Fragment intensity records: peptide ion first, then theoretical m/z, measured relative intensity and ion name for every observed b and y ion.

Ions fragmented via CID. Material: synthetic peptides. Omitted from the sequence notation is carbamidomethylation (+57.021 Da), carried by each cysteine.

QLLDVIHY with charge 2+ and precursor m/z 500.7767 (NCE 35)
242.150,20 (b2)
319.140,40 (y2)
355.234,30 (b3)
380.205,50 (y6^2)
410.240,10 (b7^2)
432.224,100 (y3)
470.261,10 (b4)
531.293,90 (y4)
646.320,60 (y5)
759.404,40 (y6)

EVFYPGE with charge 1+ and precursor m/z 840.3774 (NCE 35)
302.135,100 (y3)
376.187,36 (b3)
465.198,36 (y4)
539.250,78 (b4)
612.266,20 (y5)
636.303,12 (b5)
693.324,7 (b6)

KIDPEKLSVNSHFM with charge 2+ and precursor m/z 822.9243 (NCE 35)
242.186,1 (b2)
297.127,3 (y2)
357.213,49 (b3)
434.186,7 (y3)
505.798,3 (b9^2)
521.218,6 (y4)
531.774,3 (y9^2)
562.819,3 (b10^2)
583.309,9 (b5)
596.295,2 (y10^2)
606.335,2 (b11^2)
635.261,16 (y5)
644.821,21 (y11^2)
674.865,46 (b12^2)
702.335,20 (y12^2)
711.404,12 (b6)
734.329,26 (y6)
748.399,96 (b13^2)
758.877,45 (y13^2)
911.520,5 (b8)
934.445,14 (y8)
1010.588,14 (b9)
1062.540,11 (y9)
1124.631,10 (b10)
1211.663,5 (b11)
1288.635,100 (y11)
1348.722,5 (b12)
1403.662,5 (y12)
1516.746,2 (y13)

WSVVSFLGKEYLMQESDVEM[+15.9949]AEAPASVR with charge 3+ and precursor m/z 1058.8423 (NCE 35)
361.219,1 (y3)
373.187,1 (b3)
432.257,2 (y4)
529.309,58 (y5)
538.756,1 (y10^2)
600.346,37 (y6)
689.319,2 (y13^2)
705.377,2 (b12^2)
706.356,1 (b6)
729.389,14 (y7)
753.841,1 (y14^2)
770.897,1 (b13^2)
800.426,14 (y8)
819.440,4 (b7)
834.926,2 (b14^2)
876.461,2 (b8)
883.390,5 (y16^2)
899.448,6 (b15^2)
939.932,3 (y17^2)
942.964,2 (b16^2)
947.461,12 (y9)
1000.477,5 (b17^2)
1004.556,4 (b9)
1021.464,6 (y18^2)
1050.011,6 (b18^2)
1076.504,15 (y10)
1114.533,8 (b19^2)
1133.599,2 (b10)
1150.033,2 (y20^2)
1175.573,5 (y11)
1178.543,5 (y21^2)
1188.050,13 (b20^2)
1223.569,15 (b21^2)
1235.085,7 (y22^2)
1288.090,58 (b22^2)
1290.599,8 (y12)
1296.662,5 (b11)
1308.620,4 (y23^2)
1323.609,100 (b23^2)
1352.136,2 (y24^2)
1372.135,2 (b24^2)
1377.631,7 (y13)
1401.670,3 (y25^2)
1407.654,9 (b25^2)
1409.746,8 (b12)
1451.170,6 (b26^2)
1500.704,9 (b27^2)
1506.674,2 (y14)
1540.787,5 (b13)
1668.845,2 (b14)

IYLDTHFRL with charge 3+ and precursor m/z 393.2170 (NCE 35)
277.155,12 (b2)
286.669,1 (y4^2)
337.193,29 (y5^2)
435.271,2 (y3)
451.248,100 (y7^2)
505.266,5 (b4)
523.775,1 (b8^2)
532.780,64 (y8^2)

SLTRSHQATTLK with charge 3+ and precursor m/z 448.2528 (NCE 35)
147.113,9 (y1)
201.123,6 (b2)
260.197,17 (y2)
331.198,6 (y6^2)
341.685,17 (b6^2)
361.245,2 (y3)
399.727,7 (y7^2)
405.714,29 (b7^2)
441.233,14 (b8^2)
443.243,100 (y8^2)
458.272,3 (b4)
462.292,9 (y4)
491.757,3 (b9^2)
521.294,7 (y9^2)
533.329,55 (y5)
542.281,67 (b10^2)
545.304,3 (b5)
571.817,90 (y10^2)
598.823,13 (b11^2)
628.359,3 (y11^2)
661.388,10 (y6)
682.363,14 (b6)

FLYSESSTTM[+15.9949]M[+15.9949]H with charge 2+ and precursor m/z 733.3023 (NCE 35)
261.160,14 (b2)
303.112,4 (y2)
424.223,13 (b3)
450.148,15 (y3)
478.178,2 (y8^2)
511.255,8 (b4)
521.694,1 (y9^2)
551.195,34 (y4)
603.226,62 (y10^2)
640.298,19 (b5)
652.243,33 (y5)
659.768,5 (y11^2)
739.275,11 (y6)
814.362,5 (b7)
826.307,100 (y7)
915.409,5 (b8)
955.350,28 (y8)
1016.457,4 (b9)
1042.382,70 (y9)
1163.493,3 (b10)
1205.445,47 (y10)
1310.528,2 (b11)

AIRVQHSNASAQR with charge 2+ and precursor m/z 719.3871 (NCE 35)
303.178,4 (y2)
341.230,28 (b3)
353.211,4 (b6^2)
367.183,6 (y7^2)
374.215,7 (y3)
396.727,7 (b7^2)
435.712,10 (y8^2)
440.298,14 (b4)
453.749,22 (b8^2)
461.247,16 (y4)
489.267,34 (b9^2)
532.284,20 (y5)
532.783,31 (b10^2)
549.276,13 (y10^2)
568.357,62 (b5)
627.327,31 (y11^2)
632.331,52 (b12^2)
646.327,29 (y6)
683.869,12 (y12^2)
705.415,44 (b6)
733.359,59 (y7)
792.448,13 (b7)
870.418,100 (y8)
906.490,30 (b8)
977.528,23 (b9)
998.476,67 (y9)
1064.560,13 (b10)
1097.545,76 (y10)
1135.597,37 (b11)
1263.655,75 (b12)

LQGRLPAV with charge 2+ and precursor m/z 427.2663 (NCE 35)
242.150,31 (b2)
286.176,13 (y3)
333.208,8 (b6^2)
368.727,47 (b7^2)
370.724,19 (y7^2)
399.260,9 (y4)
455.272,3 (b4)
555.361,2 (y5)
568.357,18 (b5)
612.383,100 (y6)
736.446,9 (b7)
740.441,6 (y7)

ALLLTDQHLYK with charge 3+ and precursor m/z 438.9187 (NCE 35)
185.128,9 (b2)
298.213,4 (b3)
344.692,2 (y5^2)
402.206,1 (y6^2)
411.297,3 (b4)
452.730,6 (y7^2)
509.272,22 (y8^2)
565.814,100 (y9^2)
622.356,2 (y10^2)

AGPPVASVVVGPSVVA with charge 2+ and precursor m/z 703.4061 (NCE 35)
323.171,2 (b4)
422.240,10 (b5)
472.277,5 (y5)
493.277,4 (b6)
529.298,81 (y6)
580.309,3 (b7)
628.366,31 (y7)
679.377,14 (b8)
727.435,15 (y8)
778.446,28 (b9)
826.503,2 (y9)
877.514,100 (b10)
913.535,4 (y10)
934.536,6 (b11)
984.572,6 (y11)
1217.689,8 (b14)

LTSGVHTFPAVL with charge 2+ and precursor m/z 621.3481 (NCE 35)
231.170,3 (y2)
399.260,12 (y4)
506.267,11 (b10^2)
514.282,1 (y10^2)
546.329,23 (y5)
555.801,100 (b11^2)
564.806,2 (y11^2)
595.320,3 (b6)
696.367,1 (b7)
784.435,2 (y7)
843.436,18 (b8)
940.489,1 (b9)
1011.526,18 (b10)
1027.557,3 (y10)
1110.594,7 (b11)